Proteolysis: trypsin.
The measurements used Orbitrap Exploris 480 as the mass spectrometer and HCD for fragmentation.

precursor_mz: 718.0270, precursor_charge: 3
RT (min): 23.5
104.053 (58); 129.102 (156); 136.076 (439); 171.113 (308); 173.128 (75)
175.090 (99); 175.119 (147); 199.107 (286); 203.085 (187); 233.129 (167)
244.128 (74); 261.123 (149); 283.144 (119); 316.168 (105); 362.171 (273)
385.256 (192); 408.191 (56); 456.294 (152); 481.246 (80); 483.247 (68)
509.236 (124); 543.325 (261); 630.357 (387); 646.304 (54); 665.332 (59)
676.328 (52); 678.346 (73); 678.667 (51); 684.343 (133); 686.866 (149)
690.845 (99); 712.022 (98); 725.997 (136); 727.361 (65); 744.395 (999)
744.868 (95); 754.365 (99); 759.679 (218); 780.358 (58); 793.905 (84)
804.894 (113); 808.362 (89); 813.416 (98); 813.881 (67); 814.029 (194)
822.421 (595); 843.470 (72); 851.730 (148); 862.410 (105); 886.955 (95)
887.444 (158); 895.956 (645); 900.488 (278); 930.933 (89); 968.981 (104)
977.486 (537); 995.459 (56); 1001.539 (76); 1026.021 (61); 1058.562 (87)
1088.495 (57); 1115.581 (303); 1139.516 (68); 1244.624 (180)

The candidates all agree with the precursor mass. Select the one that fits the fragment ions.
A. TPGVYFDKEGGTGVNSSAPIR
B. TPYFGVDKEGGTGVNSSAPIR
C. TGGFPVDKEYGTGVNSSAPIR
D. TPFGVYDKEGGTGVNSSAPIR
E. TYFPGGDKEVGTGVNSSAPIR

Candidate B. b and y ions with a match: 18 for A, 23 for B, 12 for C, 18 for D and 15 for E.

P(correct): 99%
Peaks accounted for:
m/z 136.076: Imm-Y
m/z 171.113: a2
m/z 175.119: y1
m/z 199.107: b2
m/z 233.129: internal PY-28
m/z 244.128: internal DK
m/z 261.123: internal PY
m/z 362.171: b3
m/z 385.256: y3
m/z 408.191: internal PYF
m/z 456.294: y4
m/z 481.246: a4
m/z 509.236: b4
m/z 543.325: y5
m/z 630.357: y6
m/z 646.304: b13-18^2
m/z 665.332: b6
m/z 678.346: y14-17^2
m/z 684.343: y20^3
m/z 686.866: y14^2
m/z 712.022: p-18^3
m/z 744.395: y7
m/z 780.358: b7
m/z 793.905: y16^2
m/z 813.416: y17-18^2
m/z 822.421: y17^2
m/z 843.470: y8
m/z 886.955: y18-18^2
m/z 887.444: y18-17^2
m/z 895.956: y18^2
m/z 900.488: y9
m/z 968.981: y19-17^2
m/z 977.486: y19^2
m/z 1001.539: y10
m/z 1026.021: y20^2
m/z 1058.562: y11
m/z 1115.581: y12
m/z 1244.624: y13